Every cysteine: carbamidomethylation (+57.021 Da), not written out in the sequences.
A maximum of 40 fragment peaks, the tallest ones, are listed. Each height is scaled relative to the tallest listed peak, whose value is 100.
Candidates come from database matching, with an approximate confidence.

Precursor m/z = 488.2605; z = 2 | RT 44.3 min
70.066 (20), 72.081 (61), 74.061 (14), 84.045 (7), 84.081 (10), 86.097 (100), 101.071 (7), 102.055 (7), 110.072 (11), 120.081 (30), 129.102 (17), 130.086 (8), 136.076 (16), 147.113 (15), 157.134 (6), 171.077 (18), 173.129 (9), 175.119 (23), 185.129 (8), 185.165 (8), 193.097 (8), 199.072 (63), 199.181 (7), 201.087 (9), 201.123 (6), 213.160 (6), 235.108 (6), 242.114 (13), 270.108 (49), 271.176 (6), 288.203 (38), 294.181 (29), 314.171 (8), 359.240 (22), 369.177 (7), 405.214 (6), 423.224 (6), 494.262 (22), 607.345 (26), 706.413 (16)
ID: (+26.02)-DGAVIAEFK
Match probability: 85%
Close rivals: none close
Modifications: an acetaldehyde adduct on the N-terminus
Calculated monoisotopic mass: 974.5073 Da
Mass error: -0.9 ppm
Share of listed intensity explained: 74%
Cleavages seen: 7 of 8
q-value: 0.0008
From protein: Aconitate hydratase B (acnB, Q0K3Q9)
Precursor neutral mass: 974.506 Da
Order not shown by the fragments: D1-G2
What each peak is:
ion	m/z
immonium L/I	86.097
b2	199.072
immonium V	72.081
b3	270.108
immonium F	120.081
y2	294.181
y5	607.345
y4	494.262
a2	171.077
y1-H2O	129.102
y6	706.413
y1	147.113
a3	242.114
immonium K-NH3	84.081
internal AE	201.087
internal IA	185.129
internal IAE	314.171
internal VI-CO	185.165
y1-NH3	130.086
b4	369.177
immonium E-H2O	84.045
immonium E	102.055
internal IA-CO	157.134
y3-H2O	405.214
internal VI	213.160
y3	423.224

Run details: The sample was sourced from Cupriavidus necator H16. The digest was prepared with trypsin. Spectra were acquired by HCD fragmentation; the instrument was Q Exactive HF.